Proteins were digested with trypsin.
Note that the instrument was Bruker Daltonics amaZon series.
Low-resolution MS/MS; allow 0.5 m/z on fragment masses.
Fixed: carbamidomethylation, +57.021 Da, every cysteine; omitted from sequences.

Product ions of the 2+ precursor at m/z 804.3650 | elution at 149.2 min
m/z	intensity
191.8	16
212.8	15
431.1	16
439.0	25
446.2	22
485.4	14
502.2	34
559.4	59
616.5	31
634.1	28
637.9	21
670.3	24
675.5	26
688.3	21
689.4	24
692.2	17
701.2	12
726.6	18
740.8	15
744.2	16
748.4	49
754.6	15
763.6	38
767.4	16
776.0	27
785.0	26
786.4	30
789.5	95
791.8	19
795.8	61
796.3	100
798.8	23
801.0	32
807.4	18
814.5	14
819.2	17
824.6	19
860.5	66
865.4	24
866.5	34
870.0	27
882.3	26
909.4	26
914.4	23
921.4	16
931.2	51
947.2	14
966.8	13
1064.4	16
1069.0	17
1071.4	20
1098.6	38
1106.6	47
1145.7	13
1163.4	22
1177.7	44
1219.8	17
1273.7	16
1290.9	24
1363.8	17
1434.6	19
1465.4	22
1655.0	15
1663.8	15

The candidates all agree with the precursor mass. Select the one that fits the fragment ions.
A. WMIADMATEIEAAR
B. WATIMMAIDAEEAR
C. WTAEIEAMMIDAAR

Final answer: A, WMIADMATEIEAAR. Matches (b and y ions) = 12 for A, 1 for B and 2 for C.

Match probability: 0.99
Ion assignments:
mz,ion
446.2,y4
559.4,y5
688.3,y6
789.5,y7
860.5,y8
1106.6,y10
1177.7,y11
1290.9,y12
502.2,b4
748.4,b6
431.1,b3 or y8²⁺
1273.7,y12-NH3 or b11-H2O
795.8,parent-H2O²⁺
796.3,parent-NH3²⁺